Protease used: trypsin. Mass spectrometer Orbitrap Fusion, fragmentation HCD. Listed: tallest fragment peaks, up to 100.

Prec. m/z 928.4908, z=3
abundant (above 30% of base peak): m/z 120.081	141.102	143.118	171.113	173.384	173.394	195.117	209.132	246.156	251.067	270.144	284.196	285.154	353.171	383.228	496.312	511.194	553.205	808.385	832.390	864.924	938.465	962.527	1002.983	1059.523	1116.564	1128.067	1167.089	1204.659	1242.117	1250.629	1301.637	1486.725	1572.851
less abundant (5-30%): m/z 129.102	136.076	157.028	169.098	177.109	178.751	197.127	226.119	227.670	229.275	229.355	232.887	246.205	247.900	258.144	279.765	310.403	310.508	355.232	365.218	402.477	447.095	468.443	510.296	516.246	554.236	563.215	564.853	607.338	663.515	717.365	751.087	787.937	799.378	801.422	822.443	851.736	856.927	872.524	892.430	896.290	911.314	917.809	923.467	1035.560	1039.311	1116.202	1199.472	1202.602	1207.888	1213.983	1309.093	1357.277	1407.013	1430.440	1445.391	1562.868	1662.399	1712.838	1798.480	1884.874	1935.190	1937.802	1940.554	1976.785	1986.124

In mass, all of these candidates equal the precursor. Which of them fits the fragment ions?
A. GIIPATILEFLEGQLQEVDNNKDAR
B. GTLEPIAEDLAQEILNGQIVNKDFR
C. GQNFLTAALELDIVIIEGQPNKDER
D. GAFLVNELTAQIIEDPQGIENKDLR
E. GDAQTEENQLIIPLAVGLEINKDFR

GIIPATILEFLEGQLQEVDNNKDAR, labeled A.

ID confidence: almost certain, 98%
Annotation: 1250.629 -> y22^2 | 246.156 -> y2 | 143.118 -> a2 | 1059.523 -> y18^2 | 171.113 -> b2 | 938.465 -> y16^2 | 120.081 -> immonium F | 832.390 -> y7 | 284.196 -> b3 | 383.228 -> internal IPAT | 270.144 -> internal PAT | 864.924 -> y15^2 | 1301.637 -> y11 | 1002.983 -> y17^2 | 496.312 -> internal PATIL | 1486.725 -> y13 | 808.385 -> y14^2 | 1242.117 -> y22-NH3^2 | 717.365 -> y6 | 799.378 -> y14-H2O^2